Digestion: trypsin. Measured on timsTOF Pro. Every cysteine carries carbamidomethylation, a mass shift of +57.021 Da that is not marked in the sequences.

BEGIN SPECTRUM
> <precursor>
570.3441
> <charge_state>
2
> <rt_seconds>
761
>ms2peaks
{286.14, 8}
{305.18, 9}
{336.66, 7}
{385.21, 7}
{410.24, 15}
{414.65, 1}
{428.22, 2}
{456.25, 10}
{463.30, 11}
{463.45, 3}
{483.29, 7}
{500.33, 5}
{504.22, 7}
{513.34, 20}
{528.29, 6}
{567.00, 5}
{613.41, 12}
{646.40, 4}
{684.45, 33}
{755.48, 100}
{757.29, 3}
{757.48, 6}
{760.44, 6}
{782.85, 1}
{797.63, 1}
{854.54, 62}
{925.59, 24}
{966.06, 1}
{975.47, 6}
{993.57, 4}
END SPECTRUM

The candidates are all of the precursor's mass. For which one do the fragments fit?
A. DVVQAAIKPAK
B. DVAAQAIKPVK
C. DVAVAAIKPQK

The peptide is DVAVAAIKPQK (C). b and y ions matched: 3 for A, 5 for B and 11 for C.

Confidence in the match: 99%
Annotation:
y4	500.33
y5	613.41
y6	684.45
y7	755.48
y8	854.54
y9	925.59
y9^2	463.30
b3	286.14
b4	385.21
b5	456.25
b10	993.57
y4-NH3	483.29